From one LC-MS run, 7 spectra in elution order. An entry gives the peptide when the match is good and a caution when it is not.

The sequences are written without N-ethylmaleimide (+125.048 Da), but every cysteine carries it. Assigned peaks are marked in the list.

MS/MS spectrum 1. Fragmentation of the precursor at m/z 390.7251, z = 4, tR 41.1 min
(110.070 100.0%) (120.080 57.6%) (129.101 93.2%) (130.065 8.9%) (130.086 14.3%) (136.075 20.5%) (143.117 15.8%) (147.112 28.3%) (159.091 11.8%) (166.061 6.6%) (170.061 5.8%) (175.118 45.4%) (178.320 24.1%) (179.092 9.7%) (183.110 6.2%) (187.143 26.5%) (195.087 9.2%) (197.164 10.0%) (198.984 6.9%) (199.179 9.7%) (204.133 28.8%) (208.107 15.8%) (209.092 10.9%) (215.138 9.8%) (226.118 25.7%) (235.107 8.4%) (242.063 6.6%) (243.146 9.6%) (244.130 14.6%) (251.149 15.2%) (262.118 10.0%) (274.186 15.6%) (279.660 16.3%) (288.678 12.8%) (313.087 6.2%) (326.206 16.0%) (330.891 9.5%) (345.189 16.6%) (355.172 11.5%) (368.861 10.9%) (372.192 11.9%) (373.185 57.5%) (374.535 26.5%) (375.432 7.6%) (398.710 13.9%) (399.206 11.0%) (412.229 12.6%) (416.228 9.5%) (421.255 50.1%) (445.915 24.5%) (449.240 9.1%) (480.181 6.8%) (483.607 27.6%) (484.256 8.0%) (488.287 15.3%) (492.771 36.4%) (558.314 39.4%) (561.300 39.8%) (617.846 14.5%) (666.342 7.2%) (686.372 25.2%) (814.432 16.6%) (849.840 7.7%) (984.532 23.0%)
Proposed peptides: no reliable match

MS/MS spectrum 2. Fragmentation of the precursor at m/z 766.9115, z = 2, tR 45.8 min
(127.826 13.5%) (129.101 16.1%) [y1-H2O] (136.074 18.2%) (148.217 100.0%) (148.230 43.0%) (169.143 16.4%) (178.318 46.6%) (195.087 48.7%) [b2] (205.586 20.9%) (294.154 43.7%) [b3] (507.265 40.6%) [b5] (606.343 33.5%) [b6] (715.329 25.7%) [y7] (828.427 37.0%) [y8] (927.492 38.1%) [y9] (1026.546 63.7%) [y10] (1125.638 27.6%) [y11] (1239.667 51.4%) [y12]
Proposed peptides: {"GHVNVVVIGH(+15.99)VDSGK": 0.65, "other": 0.35}

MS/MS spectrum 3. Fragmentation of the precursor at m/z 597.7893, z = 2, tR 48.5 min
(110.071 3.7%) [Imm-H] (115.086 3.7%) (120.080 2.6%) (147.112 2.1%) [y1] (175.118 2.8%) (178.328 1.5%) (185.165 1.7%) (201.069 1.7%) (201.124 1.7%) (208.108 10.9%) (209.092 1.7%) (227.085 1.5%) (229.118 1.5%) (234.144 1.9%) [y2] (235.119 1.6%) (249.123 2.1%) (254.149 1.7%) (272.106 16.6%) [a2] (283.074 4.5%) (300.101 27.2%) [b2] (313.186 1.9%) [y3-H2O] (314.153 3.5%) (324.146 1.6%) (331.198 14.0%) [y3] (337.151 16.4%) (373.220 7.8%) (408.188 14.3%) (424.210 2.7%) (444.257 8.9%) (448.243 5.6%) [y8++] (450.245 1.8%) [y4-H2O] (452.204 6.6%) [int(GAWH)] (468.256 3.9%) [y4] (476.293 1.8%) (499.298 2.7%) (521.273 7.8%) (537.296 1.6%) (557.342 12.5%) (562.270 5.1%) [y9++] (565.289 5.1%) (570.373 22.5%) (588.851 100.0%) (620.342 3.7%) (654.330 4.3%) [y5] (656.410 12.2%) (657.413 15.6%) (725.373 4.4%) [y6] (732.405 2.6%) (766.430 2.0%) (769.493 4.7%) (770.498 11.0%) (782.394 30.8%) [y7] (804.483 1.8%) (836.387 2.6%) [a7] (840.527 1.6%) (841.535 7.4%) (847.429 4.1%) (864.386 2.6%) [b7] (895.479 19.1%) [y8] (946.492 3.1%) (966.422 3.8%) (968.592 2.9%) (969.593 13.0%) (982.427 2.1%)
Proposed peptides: {"ACIGAWHPSK": 0.99}
Elemental formula: C54H79N15O14S
Mass error: -0.9 ppm
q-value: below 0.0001
Specificity: one end was not made by the enzyme

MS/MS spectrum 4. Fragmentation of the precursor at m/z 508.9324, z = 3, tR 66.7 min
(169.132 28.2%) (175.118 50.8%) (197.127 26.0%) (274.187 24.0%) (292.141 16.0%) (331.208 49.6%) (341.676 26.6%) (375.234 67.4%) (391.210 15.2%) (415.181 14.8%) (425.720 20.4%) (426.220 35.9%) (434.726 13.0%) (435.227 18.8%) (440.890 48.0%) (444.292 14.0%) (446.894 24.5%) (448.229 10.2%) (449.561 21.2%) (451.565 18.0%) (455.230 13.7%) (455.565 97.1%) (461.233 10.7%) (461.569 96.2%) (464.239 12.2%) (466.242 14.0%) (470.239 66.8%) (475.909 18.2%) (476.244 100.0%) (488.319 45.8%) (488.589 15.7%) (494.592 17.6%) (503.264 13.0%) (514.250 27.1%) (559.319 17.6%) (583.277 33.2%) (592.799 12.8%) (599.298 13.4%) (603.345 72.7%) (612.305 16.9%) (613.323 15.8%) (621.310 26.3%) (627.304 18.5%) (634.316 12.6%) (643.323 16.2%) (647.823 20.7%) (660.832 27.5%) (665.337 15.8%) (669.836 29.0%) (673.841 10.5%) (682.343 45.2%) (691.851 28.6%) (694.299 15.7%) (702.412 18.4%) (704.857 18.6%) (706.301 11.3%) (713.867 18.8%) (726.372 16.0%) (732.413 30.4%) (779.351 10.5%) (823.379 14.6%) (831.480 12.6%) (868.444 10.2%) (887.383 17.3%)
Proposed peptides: not identified

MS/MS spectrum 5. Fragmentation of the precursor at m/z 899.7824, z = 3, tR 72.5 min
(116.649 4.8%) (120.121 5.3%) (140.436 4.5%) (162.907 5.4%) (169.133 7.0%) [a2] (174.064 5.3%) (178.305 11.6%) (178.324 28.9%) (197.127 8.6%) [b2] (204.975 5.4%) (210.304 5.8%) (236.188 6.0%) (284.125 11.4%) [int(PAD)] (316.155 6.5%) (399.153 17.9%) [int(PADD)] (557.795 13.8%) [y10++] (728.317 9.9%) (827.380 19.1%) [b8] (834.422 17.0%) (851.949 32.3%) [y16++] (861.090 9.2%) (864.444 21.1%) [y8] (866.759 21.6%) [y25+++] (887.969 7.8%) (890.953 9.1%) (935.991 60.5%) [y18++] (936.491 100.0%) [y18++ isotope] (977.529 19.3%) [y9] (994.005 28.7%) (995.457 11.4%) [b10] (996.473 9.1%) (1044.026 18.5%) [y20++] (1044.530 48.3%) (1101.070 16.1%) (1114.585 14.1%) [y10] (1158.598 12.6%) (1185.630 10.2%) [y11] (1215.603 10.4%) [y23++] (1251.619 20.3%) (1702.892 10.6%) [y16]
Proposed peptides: {"VPADDLTDPAPATTFAHLDATTTLSR": 0.90}
Elemental formula: C117H185N31O42
Mass error: -1.5 ppm
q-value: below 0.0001
Specificity: one end was not made by the enzyme

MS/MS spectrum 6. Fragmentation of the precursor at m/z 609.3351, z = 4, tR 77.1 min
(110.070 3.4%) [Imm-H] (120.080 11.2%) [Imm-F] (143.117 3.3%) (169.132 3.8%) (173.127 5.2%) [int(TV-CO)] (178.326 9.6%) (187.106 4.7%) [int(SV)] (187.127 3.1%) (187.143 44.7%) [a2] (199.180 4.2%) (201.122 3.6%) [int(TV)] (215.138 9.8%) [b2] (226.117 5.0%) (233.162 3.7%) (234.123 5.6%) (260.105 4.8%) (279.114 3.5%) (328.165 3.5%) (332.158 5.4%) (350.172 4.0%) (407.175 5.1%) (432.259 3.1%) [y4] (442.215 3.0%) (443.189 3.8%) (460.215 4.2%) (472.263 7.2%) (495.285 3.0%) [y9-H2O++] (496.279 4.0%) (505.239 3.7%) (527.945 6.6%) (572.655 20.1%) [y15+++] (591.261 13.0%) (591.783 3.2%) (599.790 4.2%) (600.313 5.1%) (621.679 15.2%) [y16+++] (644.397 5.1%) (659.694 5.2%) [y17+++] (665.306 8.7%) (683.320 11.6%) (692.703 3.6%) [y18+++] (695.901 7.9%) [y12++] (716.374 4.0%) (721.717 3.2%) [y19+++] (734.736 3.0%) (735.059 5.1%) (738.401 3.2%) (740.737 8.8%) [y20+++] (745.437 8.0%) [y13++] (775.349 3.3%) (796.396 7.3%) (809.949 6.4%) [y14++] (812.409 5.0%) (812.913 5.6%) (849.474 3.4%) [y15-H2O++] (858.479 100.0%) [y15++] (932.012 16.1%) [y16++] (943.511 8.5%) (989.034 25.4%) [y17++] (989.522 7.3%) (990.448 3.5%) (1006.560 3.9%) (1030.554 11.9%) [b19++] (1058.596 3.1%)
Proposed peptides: {"TIGSVNFPEVNLRPILHDGTVR": 0.99}
Elemental formula: C108H176N32O32
Mass error: -0.6 ppm
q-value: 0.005
Specificity: one end was not made by the enzyme

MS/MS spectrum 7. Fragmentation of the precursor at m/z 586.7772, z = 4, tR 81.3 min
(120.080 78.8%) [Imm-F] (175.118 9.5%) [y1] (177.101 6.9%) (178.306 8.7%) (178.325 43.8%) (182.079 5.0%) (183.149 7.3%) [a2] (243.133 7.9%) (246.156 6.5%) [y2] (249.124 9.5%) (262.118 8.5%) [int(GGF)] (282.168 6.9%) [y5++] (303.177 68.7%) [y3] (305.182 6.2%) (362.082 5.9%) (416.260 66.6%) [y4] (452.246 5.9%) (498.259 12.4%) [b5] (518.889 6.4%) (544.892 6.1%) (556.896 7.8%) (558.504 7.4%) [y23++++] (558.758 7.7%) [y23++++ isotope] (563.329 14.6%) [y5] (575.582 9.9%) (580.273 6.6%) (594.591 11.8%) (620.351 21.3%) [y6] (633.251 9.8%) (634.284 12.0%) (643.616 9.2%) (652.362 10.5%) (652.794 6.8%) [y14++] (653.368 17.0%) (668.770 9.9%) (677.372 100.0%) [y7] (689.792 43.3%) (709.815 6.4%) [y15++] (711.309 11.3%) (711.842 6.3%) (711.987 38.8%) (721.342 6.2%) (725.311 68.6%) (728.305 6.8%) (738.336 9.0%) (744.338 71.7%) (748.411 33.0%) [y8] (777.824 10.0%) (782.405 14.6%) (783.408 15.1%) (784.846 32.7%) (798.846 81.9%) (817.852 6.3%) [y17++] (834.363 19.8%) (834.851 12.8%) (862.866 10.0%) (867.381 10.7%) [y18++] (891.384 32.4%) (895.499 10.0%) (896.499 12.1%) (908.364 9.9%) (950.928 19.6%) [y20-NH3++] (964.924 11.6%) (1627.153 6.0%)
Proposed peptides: {"LPSEAIVDTNGAGDAFAGGFLGAR + a calcium ion in place of two protons (+37.947 Da) (site open)": 0.90}

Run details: Organisms in this study: Yarrowia lipolytica and Rhodotorula toruloides. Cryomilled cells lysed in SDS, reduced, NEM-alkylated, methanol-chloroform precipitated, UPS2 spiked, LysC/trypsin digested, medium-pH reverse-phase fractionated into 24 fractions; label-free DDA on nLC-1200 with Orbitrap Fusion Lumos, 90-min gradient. Cleavage enzyme: trypsin. The data were collected using HCD fragmentation.